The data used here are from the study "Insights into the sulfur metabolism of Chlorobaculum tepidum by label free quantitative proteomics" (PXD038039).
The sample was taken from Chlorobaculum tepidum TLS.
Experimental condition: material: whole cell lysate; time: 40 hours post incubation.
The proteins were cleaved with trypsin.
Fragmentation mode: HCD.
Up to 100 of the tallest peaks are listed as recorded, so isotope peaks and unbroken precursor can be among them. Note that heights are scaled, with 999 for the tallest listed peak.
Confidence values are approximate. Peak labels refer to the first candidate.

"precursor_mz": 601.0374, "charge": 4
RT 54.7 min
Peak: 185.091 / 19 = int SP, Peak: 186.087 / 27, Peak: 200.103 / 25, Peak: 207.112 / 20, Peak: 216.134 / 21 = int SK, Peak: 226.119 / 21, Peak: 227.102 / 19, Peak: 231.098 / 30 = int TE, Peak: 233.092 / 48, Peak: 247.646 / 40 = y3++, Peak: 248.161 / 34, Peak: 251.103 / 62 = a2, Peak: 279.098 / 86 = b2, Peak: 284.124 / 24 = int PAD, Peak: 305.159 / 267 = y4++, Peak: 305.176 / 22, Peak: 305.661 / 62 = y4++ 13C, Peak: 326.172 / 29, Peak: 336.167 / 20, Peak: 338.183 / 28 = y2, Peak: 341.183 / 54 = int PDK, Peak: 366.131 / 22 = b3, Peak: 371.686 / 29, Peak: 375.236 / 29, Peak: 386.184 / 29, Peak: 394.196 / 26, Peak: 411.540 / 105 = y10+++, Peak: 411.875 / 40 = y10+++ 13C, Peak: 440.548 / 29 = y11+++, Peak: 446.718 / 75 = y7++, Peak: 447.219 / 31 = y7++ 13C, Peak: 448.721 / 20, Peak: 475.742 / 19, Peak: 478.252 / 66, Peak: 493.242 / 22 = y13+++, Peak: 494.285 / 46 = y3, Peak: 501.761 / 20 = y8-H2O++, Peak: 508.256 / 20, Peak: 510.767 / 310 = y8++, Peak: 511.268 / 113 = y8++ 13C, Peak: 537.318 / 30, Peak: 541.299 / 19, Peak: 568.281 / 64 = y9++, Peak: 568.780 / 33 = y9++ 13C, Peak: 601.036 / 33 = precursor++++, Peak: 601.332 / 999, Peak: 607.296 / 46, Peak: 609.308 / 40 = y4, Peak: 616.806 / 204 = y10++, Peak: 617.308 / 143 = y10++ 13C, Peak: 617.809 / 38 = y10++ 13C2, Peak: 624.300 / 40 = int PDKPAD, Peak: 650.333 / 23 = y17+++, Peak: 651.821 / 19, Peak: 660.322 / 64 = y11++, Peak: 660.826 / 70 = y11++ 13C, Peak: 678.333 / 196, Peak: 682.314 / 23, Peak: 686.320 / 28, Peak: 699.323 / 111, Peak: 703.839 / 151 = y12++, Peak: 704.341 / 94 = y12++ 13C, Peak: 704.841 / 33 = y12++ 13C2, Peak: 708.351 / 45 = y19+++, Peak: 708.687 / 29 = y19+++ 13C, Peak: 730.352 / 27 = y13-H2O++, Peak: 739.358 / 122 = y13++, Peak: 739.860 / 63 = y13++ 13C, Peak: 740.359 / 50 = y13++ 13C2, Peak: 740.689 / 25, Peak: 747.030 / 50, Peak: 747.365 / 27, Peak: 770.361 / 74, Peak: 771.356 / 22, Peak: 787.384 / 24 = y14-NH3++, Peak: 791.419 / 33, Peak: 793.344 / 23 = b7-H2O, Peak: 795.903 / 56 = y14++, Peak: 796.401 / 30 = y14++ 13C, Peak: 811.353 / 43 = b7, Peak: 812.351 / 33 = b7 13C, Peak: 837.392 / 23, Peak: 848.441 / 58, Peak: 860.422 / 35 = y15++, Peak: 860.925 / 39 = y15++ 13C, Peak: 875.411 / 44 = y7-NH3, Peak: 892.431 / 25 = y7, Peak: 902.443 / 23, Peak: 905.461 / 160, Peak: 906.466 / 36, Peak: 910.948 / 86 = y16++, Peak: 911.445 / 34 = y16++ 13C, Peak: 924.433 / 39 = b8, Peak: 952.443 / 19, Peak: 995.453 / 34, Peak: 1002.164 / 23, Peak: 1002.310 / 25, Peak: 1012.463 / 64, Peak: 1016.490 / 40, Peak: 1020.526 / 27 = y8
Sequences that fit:
#1 YDSSKTELASSPDKPADDRYR	high, 99%
Mods: none; Explained intensity: 56%; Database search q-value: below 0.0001; From protein: Porin domain-containing protein (CT0893, Q8KE01); Measured neutral mass: 2400.120 Da; Stretches of unproven order: Y1-D2, P15-D17, Y20-R21
Looks chimeric with: TFHQGGAAQGGIAETETK [z=3] - y2 248.161, b3 386.184, y4 478.252, y5 607.296, y6 678.333, b7 699.323, b8 770.361, y7 791.419, y8 848.441, y9 905.461, b11 1012.463